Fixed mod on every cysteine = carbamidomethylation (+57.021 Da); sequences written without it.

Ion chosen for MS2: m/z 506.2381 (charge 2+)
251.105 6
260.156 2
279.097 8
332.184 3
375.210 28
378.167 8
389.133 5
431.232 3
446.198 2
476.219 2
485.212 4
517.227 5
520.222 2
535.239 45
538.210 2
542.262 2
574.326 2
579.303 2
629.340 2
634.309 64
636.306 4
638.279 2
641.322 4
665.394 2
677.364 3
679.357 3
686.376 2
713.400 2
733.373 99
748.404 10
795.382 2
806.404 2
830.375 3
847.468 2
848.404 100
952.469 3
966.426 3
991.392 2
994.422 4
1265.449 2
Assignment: YDVVCPMK (confidence 0.99)
Modified residues: only the fixed ones | Calculated monoisotopic mass: 1010.4565 Da | Error: +5.1 ppm | Matched intensity: 82% | Backbone bonds with an ion: 5 of 7 | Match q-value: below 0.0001 | Observed mass: 1010.462 Da
Peak assignments: y3 375.210; y4 535.239; y5 634.309; y6 733.373; y7 848.404; b2 279.097; b3 378.167; y4-H2O 517.227; a2 251.105; CPM internal 389.133

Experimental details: The sample was obtained from Phytophthora nicotianae. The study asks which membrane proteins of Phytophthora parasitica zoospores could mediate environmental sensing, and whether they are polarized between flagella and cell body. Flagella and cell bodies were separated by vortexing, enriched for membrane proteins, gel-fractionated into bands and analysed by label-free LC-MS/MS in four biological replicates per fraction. Experimental condition: material: zoospore flagella membrane fraction; time: zoospore stage; medium: V8 liquid medium, then 2% water agar for 7 days, zoospores released in water; extract: membrane-enriched (Mem-PER), SDS-PAGE gel band in-gel tryptic digest. Digested with trypsin. What were the spectra measured on? timsTOF Pro.